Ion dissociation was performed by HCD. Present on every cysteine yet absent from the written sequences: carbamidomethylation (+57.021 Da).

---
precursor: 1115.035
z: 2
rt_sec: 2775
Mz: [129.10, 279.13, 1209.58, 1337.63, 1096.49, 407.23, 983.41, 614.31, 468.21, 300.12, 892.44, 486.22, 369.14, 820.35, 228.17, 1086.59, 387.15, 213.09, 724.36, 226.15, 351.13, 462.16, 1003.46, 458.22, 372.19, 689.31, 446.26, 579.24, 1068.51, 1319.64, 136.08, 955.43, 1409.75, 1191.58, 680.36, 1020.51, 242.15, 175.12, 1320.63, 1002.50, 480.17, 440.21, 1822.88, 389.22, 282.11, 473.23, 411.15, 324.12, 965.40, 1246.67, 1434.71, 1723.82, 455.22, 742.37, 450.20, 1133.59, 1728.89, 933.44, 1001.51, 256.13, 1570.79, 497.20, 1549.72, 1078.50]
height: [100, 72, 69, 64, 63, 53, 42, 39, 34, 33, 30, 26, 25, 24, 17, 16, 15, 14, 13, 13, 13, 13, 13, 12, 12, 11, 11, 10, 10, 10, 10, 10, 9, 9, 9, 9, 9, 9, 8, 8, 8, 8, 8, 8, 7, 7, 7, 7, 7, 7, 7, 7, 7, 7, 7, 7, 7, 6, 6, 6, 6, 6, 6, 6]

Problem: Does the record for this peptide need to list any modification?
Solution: None to report.

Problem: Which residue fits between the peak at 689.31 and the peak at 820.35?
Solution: The interval measures 131.04 and matches methionine (M), residue mass 131.04.

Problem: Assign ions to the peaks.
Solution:
136.08,imm Y
213.09,PD internal
226.15,KP internal
228.17,VK internal
242.15,IQ internal
279.13,y2
282.11,PDS-18 internal
300.12,PDS internal
372.19,b4
387.15,PDSS internal
389.22,y3-18
407.23,y3
455.22,b5-18
473.23,b5
486.22,PDSSV internal
614.31,PDSSVK internal
680.36,y6
689.31,b7
820.35,b8
892.44,y8
965.40,b9-18
983.41,b9
1002.50,y9-18
1003.46,y9-17
1020.51,y9
1068.51,a10
1078.50,b10-18
1096.49,b10
1133.59,y10
1191.58,b11-18
1209.58,b11
1246.67,y11
1319.64,b12-18
1320.63,b12-17
1337.63,b12
1409.75,y12
1434.71,b13
1549.72,b14
1822.88,b17

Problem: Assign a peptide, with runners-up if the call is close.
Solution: KGGETSEMYLIQPDSSVKPY, probability 0.99

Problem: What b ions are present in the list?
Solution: b4, b5, b7, b8, b9, b10, b11, b12, b13, b14 and b17.

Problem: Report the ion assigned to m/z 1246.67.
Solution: The ion y11 accounts for m/z 1246.67: the last 11 residues (LIQPDSSVKPY), charge 1+.

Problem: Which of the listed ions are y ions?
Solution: y2, y3, y6, y8, y9, y10, y11 and y12.

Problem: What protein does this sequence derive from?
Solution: Fibrinogen beta chain (FGB, P02675), residues 247 to 266.